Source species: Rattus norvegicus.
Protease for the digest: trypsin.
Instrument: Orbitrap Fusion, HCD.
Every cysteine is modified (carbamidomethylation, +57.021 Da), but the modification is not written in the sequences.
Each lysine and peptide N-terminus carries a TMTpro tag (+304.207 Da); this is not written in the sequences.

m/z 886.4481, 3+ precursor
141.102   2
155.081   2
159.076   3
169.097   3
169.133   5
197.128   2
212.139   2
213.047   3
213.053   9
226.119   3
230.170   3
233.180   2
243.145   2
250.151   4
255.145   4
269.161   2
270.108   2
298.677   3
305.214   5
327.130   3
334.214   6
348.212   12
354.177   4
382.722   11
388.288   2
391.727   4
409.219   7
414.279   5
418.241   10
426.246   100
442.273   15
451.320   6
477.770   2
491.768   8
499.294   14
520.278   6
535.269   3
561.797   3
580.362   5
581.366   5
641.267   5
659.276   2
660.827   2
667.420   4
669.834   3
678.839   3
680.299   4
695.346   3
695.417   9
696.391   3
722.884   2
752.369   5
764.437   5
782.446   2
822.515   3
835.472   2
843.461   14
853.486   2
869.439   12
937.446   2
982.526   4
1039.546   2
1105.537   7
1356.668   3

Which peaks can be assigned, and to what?
426.246  y4
695.346  y7 +PGD
752.369  y8 +G
937.446  y10 +GQ
1105.537  y12 +PA
442.273  b1 +H
499.294  b2 +G
250.151  b2²⁺
298.677  b3²⁺ +P
695.417  b4 +V
348.212  b4²⁺
782.446  b5 +S
391.727  b5²⁺
853.486  b6 +A
982.526  b7 +E
491.768  b7²⁺
1039.546  b8 +G
520.278  b8²⁺
1356.668  b11 +TTD
678.839  b11²⁺
255.145  y2-NH3
409.219  y4-NH3
764.437  b5-H2O
382.722  b5-H2O²⁺
835.472  b6-H2O
418.241  b6-H2O²⁺
561.797  b9-H2O²⁺
669.834  b11-H2O²⁺
414.279  a1
667.420  a4
141.102  int PA-CO
155.081  int GP
159.076  int SA
169.097  int PA
169.133  int PV-CO
197.128  int PV
226.119  int PAG
270.108  int PGD
327.130  int GPGD
354.177  int PAGQ
305.214  tag ion

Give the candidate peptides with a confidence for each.
HGPVSAEGTTDPVPAGQGPGDPGPR - confident

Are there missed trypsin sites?
None present.

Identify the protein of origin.
Tenascin XB (Tnxb, A0A8I6AJ44), residues 3798 to 3822; it is shared, with other genes numbering 2.

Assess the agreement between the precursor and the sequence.
The expected m/z is 886.4461, making the error +2.2 ppm.

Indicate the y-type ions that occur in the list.
y4, y7, y8, y10 and y12.